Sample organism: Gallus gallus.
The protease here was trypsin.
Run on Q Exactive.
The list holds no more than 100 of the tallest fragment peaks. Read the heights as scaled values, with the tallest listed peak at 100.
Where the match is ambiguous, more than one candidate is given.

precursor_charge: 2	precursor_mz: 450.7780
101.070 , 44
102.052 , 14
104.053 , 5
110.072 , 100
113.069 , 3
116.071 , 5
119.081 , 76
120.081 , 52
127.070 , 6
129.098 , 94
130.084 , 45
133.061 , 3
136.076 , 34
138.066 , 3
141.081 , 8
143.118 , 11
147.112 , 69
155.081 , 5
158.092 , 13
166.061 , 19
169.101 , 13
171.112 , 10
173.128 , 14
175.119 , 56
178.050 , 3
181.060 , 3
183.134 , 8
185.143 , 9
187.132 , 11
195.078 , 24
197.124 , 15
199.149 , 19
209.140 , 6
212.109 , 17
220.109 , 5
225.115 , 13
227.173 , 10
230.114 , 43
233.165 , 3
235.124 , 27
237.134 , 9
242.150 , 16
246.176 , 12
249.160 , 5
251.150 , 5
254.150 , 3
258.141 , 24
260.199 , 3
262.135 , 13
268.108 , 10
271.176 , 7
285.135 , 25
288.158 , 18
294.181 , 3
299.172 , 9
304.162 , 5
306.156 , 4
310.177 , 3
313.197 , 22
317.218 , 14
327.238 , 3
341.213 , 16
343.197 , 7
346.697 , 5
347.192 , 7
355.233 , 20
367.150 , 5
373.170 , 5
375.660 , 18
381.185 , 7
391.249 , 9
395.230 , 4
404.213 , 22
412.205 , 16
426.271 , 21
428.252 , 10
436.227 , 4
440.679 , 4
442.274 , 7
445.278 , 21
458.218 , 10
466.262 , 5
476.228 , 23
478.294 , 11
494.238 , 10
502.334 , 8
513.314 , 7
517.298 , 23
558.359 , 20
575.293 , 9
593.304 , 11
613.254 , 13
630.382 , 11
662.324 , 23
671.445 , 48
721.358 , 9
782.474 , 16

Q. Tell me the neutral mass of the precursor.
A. 899.541 Da, obtained as 2 × (m/z − 1.00728).

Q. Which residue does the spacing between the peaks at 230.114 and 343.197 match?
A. A gap of 113.083 fits leucine or isoleucine (L/I), residue mass 113.084.

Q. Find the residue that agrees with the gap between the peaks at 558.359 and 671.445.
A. The step is 113.086; leucine or isoleucine (L/I) has residue mass 113.084 and matches it.

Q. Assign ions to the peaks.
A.
  101.07 Imm-Q
  130.08 y_1-NH3
  147.11 y_1
  230.11 b_2
  317.22 y_3
  343.20 b_3
  428.25 y_4-NH3
  445.28 y_4
  558.36 y_5
  671.45 y_6
  782.47 y_7-NH3

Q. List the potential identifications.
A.
1. TQLIQAVK (confidence 0.99)

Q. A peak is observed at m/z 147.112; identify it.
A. Identity of m/z 147.112: y_1 - the last residue (K), charge 1+.

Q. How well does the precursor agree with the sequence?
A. The mass error is -2.9 ppm, as the calculated m/z is 450.7793.

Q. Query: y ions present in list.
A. y1, y3, y4, y5 and y6.

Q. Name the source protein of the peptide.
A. Tumor protein p63 regulated 1 like (TPRG1L, F1P107), residues 212 to 219.